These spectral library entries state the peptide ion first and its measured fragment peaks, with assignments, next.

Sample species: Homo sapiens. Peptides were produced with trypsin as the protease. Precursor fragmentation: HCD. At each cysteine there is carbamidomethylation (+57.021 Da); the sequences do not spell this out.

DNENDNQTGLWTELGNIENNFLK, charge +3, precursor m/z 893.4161
101.07   8 (imm Q)
102.06   14 (imm E)
104.05   9
120.08   49 (imm F)
129.10   17 (y1-H2O)
130.07   70
130.09   14 (y1-NH3)
136.08   18
143.12   8
147.11   29 (y1)
159.09   100 (imm W)
170.06   5
173.13   7
183.15   9
185.06   5
187.09   8
200.14   9 (internal NI-CO)
203.10   10 (internal TE-CO)
213.09   9 (internal TE-H2O)
215.14   11
226.08   8 (internal NE-H2O)
228.13   9 (internal NI)
230.08   27 (b2)
231.10   22 (internal TE)
235.11   9
240.13   4
244.09   12 (internal NE)
260.20   12 (y2)
263.10   21
270.12   9
285.16   8 (internal LGN)
358.14   5 (internal NEN)
359.12   13 (b3)
376.18   13
399.17   8
407.27   9 (y3)
521.31   10 (y4)
588.19   8 (b5)
635.35   23 (y5)
636.35   8
764.39   56 (y6)
813.26   10 (b7-NH3)
830.29   10 (b7)
877.49   19 (y7)
914.31   10 (b8-NH3)
988.34   8
991.52   26 (y8)
1031.52   15 (y9-NH3)
1048.54   100 (y9)
1066.42   5
1067.40   10
1083.43   5 (b10-H2O)
1084.43   12 (b10-NH3)
1085.41   9
1096.02   28
1097.51   12
1101.43   16
1145.64   6
1146.61   5
1161.63   28 (y10)
1290.66   17 (y11)
1291.65   12
1374.69   6 (y12-NH3)
1391.70   16 (y12)
Match probability: 0.99

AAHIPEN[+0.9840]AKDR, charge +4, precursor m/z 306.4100
110.07   59 (imm H)
112.09   7 (imm R-NH3)
115.09   6 (a2)
116.07   5
120.08   12
129.10   69
130.09   14
136.09   7
143.12   7
147.11   14
154.09   6
158.09   8 (y1-NH3)
166.06   14
172.10   8
175.12   75 (y1)
181.11   25 (internal AH-CO)
183.15   5 (internal IP-CO)
192.08   26
197.13   6
199.11   29 (internal PE-CO)
200.14   5 (internal AK)
201.11   15 (y3-NH3²⁺)
209.10   100 (internal AH)
209.62   15 (y3²⁺)
211.14   4 (internal IP)
223.16   27 (internal HI-CO)
227.10   16 (internal PE)
236.63   5 (y4-NH3²⁺)
245.14   76 (y4²⁺)
246.16   8
251.15   24 (internal HI)
257.16   8
262.13   23 (b3-H2O)
273.12   7 (y2-NH3)
280.14   69 (b3)
288.20   7
290.15   77 (y2)
294.19   5
302.66   10 (y5²⁺)
304.18   4
322.19   47 (internal AHI)
342.13   23 (internal PEN[+0.9840])
358.17   18 (y6-H2O²⁺)
360.85   11 (y9³⁺)
367.18   6 (y6²⁺)
376.20   10
393.23   17 (b4)
397.69   18
401.21   9 (y3-NH3)
406.70   6 (y7-H2O²⁺)
415.21   4
415.70   99 (y7²⁺)
418.24   56 (y3)
442.28   9
455.21   5 (internal IPEN[+0.9840])
472.25   8 (y8²⁺)
489.28   45 (y4)
513.32   5
587.28   5 (y5-NH3)
592.27   4
604.31   56 (y5)
715.34   10 (y6-H2O)
733.35   59 (y6)
830.40   20 (y7)
Match probability: 0.99

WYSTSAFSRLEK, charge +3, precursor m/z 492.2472
101.07   3
116.07   6
120.08   18 (imm F)
129.10   15 (y1-H2O)
130.06   22
130.09   15 (y1-NH3)
132.08   24
136.08   36 (imm Y)
143.08   5
144.08   4
147.11   21 (y1)
156.08   5
159.09   100 (imm W)
161.09   15 (internal ST-CO)
170.06   74
171.08   11 (internal ST-H2O)
189.09   18 (internal ST)
223.11   10 (internal YS-CO)
250.12   11
251.10   10 (internal YS)
258.11   8
260.11   5
260.20   4
277.13   11
305.13   24
322.15   37 (a2)
332.24   5
333.12   10
334.14   7
350.15   4 (b2)
390.23   5 (y6²⁺)
420.16   4
425.75   8 (y7²⁺)
459.94   4
469.26   27 (y8²⁺)
480.58   5
480.91   5
486.57   28 (prec-NH3³⁺)
511.29   4
519.78   26 (y9²⁺)
520.29   8
521.32   4
545.35   5 (y4)
549.29   4
563.30   55 (y10²⁺)
587.32   3
607.84   4
614.37   3
632.37   20 (y5)
644.83   40 (y11²⁺)
650.36   5
708.34   3
761.45   4
762.42   3 (y6-NH3)
779.44   38 (y6)
801.38   3
850.48   25 (y7)
851.50   8
919.54   4
937.51   42 (y8)
979.51   5
1038.55   16 (y9)
1039.59   4
1125.59   12 (y10)
Match probability: 0.98

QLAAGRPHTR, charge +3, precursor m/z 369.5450
101.07   6 (a1)
102.06   3
110.07   14 (imm H)
112.09   7 (imm R-NH3)
113.07   3
115.09   10 (internal AA-CO)
116.07   4
120.08   5
129.07   6 (internal AG)
129.10   16
130.09   5
141.07   2
143.08   5 (internal AA)
147.08   3
147.11   7
158.09   5 (y1-NH3)
166.06   3
173.13   4
175.12   47 (y1)
185.10   3
196.14   28
197.10   2
197.13   27
201.12   4
209.14   3
212.14   3
214.16   8 (a2)
224.14   7 (b2-H2O)
225.12   4 (b2-NH3)
237.14   5
251.15   3
253.17   6
254.16   9 (internal RP)
255.14   4
255.64   3 (y4²⁺)
270.19   3
272.17   15
282.15   3
289.16   3 (y8³⁺)
290.17   3 (b6-H2O²⁺)
294.18   4
296.16   3 (b3-NH3)
341.22   3
351.21   7
352.20   5
356.20   5 (internal AAGR)
357.87   5
361.19   2
362.20   26 (y6²⁺)
363.54   40 (prec-H2O³⁺)
389.21   4 (y7-NH3²⁺)
397.72   42 (y7²⁺)
415.72   3
424.73   8 (y8-NH3²⁺)
433.24   100 (y8²⁺)
437.22   3
473.28   3
489.78   16 (y9²⁺)
510.28   16 (y4)
545.30   3
552.24   3
603.35   3
608.31   5
706.37   4 (y6-NH3)
Match probability: 0.99

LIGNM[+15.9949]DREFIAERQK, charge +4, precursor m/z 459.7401
120.08   33 (imm F)
128.11   38
129.10   16 (y1-H2O)
130.09   12 (y1-NH3)
136.08   14
147.11   13 (y1)
161.09   17
171.11   8
172.07   13
189.09   18
199.18   100 (a2)
215.14   9
227.18   10 (b2)
244.17   14
316.18   13 (y5²⁺)
419.68   17
446.26   8 (y7²⁺)
450.26   61
476.23   12
480.58   8
503.26   10
510.60   11
515.93   29
516.27   14
518.27   12 (y12³⁺)
528.80   8
531.60   12
537.26   49 (y13³⁺)
537.94   19
553.63   9
560.31   21 (y4)
574.97   12
575.30   20
588.84   10 (y9²⁺)
611.26   11
614.34   13
615.29   14
626.37   9
631.35   79 (y5)
646.36   12
658.38   10
675.40   15
719.30   11
719.88   12
729.36   22
730.39   11
741.36   15
744.45   19
752.44   9
762.42   21
763.45   14
773.39   26 (y13-CH4SO²⁺)
773.91   20
776.90   16
805.39   63 (y13²⁺)
806.41   16
806.65   7
816.42   18
849.34   8
866.35   24
867.37   9
876.51   9
979.45   7
1314.94   8
Match probability: 0.99